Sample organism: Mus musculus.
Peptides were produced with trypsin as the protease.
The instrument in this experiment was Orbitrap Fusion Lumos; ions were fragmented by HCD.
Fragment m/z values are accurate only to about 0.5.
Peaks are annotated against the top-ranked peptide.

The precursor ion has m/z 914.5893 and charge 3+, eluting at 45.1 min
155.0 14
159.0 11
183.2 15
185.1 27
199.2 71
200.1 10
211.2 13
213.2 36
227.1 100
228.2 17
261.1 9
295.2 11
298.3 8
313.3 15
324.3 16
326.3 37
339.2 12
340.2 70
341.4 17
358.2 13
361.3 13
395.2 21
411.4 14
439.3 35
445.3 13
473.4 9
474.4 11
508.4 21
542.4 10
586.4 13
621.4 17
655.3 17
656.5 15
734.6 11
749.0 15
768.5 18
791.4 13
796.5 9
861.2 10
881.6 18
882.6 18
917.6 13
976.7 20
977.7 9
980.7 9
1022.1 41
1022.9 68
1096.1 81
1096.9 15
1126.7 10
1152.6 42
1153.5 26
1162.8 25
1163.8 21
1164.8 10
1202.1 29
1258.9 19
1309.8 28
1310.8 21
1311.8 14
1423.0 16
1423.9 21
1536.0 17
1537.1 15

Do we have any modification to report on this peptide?
No reportable modification.

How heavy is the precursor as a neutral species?
2740.746 Da, where the mass equals 3 times (m/z − 1.00728).

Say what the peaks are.
159.0 -> imm(W) | 199.2 -> a(2) | 227.1 -> b(2) | 340.2 -> b(3) | 361.3 -> y(3) | 411.4 -> a(4) | 439.3 -> b(4) | 474.4 -> y(4) | 791.4 -> y(7) | 796.5 -> b(7) | 976.7 -> y(9) | 977.7 -> y(9) iso1 | 1022.1 -> y(18)^2+ | 1096.1 -> y(19)^2+ | 1152.6 -> y(20)^2+ | 1162.8 -> y(10) | 1163.8 -> y(10) iso1 | 1202.1 -> y(21)^2+ | 1309.8 -> y(11) | 1310.8 -> y(11) iso1 | 1423.0 -> y(12) | 1536.0 -> y(13) | 1537.1 -> y(13) iso1

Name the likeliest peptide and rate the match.
ILIVIFPILAILLFWGKFGILTLK, very strong